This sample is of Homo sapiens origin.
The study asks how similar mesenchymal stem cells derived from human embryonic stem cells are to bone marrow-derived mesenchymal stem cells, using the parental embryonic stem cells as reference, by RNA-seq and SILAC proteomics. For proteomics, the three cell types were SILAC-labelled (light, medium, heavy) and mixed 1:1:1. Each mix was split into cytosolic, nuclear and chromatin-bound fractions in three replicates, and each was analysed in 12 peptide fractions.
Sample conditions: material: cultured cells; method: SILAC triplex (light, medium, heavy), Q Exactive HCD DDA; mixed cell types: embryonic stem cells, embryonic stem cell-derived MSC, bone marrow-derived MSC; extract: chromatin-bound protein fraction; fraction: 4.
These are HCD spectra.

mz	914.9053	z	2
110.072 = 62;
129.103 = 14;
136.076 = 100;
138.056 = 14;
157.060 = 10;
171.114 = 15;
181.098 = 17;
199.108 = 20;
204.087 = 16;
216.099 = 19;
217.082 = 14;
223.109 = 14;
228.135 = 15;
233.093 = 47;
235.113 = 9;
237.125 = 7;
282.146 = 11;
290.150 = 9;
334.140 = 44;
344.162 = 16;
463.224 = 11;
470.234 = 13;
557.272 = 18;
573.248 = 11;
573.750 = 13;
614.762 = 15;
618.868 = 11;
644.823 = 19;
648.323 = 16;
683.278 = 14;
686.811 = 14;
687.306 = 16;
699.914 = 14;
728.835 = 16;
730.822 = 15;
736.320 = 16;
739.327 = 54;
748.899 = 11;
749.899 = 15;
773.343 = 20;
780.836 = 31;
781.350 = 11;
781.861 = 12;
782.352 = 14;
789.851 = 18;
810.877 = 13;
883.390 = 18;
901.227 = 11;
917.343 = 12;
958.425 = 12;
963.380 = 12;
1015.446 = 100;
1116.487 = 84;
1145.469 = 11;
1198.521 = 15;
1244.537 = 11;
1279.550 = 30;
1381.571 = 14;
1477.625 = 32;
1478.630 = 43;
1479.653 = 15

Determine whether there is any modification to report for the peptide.
Modifications to report: none.

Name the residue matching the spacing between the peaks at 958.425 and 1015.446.
The residue matching the gap of 57.021 is glycine (G), residue mass 57.021.

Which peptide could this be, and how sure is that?
- YSTPTYTGGQSESHVQS, 99%

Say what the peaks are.
136.076 is imm. Y; 1015.446 is y10; 1116.487 is y11; 110.072 is imm. H; 739.327 is y14^2; 233.093 is b2-H2O; 334.140 is b3-H2O; 1478.630 is b14-H2O; 780.836 is y15-H2O^2; 1279.550 is y12; 773.343 is y7; 199.108 is TP internal; 216.099 is y2-H2O; 789.851 is y15^2; 557.272 is y5; 883.390 is y8-H2O; 181.098 is TP-H2O internal; 171.114 is TP-CO internal; 730.822 is y14-NH3^2; 228.135 is VQ internal; 217.082 is y2-NH3; 223.109 is a2; 470.234 is y4; 958.425 is y9; 781.350 is y15-NH3^2

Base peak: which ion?
Assignment for m/z 136.076: imm. Y, i.e. the immonium ion of tyrosine.

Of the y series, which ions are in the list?
y4, y5, y7, y9, y10, y11, y12, y14 and y15.